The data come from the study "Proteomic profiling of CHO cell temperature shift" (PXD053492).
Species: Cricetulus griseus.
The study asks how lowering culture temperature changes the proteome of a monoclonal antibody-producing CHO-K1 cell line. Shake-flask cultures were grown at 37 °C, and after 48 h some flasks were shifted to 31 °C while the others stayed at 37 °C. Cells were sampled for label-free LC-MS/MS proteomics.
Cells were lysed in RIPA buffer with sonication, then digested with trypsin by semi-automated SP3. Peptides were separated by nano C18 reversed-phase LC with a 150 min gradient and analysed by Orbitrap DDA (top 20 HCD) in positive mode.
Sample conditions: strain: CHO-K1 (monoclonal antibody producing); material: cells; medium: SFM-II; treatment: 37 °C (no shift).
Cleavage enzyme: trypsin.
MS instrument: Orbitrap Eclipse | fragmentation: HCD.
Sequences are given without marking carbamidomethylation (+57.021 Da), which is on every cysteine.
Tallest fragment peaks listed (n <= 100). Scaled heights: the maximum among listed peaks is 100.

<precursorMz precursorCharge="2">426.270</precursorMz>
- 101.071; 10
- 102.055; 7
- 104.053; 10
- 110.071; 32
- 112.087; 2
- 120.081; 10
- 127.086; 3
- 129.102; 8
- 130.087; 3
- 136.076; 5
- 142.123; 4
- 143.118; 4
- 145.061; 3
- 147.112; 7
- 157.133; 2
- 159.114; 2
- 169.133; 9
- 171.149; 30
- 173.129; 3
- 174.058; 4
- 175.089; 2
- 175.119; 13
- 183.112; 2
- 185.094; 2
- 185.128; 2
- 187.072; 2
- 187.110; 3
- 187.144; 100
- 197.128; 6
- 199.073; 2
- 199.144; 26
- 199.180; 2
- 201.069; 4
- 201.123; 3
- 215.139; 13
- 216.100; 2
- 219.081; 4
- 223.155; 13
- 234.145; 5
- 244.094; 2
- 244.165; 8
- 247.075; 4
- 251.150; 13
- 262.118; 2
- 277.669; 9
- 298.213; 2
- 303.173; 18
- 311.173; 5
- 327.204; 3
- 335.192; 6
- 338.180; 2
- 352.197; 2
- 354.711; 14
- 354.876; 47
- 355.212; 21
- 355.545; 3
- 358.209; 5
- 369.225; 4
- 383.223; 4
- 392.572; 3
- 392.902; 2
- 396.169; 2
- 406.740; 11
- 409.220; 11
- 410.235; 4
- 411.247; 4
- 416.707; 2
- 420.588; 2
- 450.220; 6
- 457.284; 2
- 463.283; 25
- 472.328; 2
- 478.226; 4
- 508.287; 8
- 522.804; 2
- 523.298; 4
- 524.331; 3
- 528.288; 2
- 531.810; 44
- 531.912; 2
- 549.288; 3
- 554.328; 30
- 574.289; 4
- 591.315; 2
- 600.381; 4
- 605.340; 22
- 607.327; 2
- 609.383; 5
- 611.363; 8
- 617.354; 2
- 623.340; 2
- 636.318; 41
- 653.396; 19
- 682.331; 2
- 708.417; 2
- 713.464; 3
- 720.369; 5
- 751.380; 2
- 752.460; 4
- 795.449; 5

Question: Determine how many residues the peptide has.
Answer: 8 amino acid residues.

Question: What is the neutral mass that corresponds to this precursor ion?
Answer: Subtract 1.00728 from the m/z and multiply the result by 2: 850.525 Da.

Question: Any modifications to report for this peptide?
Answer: No reportable modification.

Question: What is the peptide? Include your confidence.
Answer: VVVPVNPK
Estimated confidence: 0.99

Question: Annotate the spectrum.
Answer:
147.112: y1+
244.165: y2+
358.209: y3+
457.284: y4+
554.328: y5+
277.669: y5++
653.396: y6+
327.204: y6++
752.460: y7+
199.144: b2+
298.213: b3+
129.102: y1-H2O+
130.087: y1-NH3+
171.149: a2+

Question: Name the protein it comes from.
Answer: ATP-dependent RNA helicase (Ddx1, A0A8C2M6G7), residues 444 to 451; the same sequence is also encoded elsewhere (other genes: 1).

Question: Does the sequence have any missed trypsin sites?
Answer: There are none.